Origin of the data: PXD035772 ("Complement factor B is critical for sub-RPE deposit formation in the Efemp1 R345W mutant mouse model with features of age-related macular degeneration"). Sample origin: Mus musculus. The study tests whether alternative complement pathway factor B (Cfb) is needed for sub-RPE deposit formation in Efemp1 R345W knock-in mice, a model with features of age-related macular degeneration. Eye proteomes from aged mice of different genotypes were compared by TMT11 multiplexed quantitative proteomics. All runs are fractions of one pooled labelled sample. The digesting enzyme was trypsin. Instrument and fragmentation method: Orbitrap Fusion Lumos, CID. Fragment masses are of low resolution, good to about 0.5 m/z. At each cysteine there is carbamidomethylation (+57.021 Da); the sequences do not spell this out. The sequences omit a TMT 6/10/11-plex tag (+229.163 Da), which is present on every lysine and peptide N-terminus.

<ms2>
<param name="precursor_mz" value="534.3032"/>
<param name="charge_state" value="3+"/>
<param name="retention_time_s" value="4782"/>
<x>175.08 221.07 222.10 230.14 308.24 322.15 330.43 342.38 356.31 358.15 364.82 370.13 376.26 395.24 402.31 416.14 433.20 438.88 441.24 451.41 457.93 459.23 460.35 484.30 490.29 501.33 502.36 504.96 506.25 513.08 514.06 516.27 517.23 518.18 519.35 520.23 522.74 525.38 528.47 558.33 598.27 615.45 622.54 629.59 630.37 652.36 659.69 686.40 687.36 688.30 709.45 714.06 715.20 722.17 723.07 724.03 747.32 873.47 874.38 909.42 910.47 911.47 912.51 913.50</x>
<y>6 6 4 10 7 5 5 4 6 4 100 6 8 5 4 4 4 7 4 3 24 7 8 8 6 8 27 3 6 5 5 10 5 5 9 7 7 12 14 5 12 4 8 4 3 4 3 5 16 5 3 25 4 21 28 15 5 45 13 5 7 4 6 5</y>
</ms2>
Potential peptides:
- QTVEADINGLRR - 0.99
Modified residues: only the fixed ones
Formula: C64[13C]4H118N21[15N]O22
Calculated mass: 1599.8896 Da
From protein: Keratin, type I cytoskeletal 12 (Krt12, Q64291)
Position in protein: 219-230
Protein's organism: Mus musculus
Neutral mass: 1599.888 Da
Residues whose order the peaks leave open: A5-D6, G9-R11
Interpreted peaks: {"175.08": "y1", "230.14": "b2++", "358.15": "b1", "364.82": "y6++", "441.24": "b2-H2O", "457.93": "y8++", "459.23": "b2", "484.30": "y4-NH3", "501.33": "y4", "528.47": "p-H2O+++", "558.33": "b3", "598.27": "y5-NH3", "615.45": "y5", "622.54": "y11++", "687.36": "b4", "688.30": "b4 isotope", "714.06": "b11++", "873.47": "b6", "874.38": "b6 isotope"}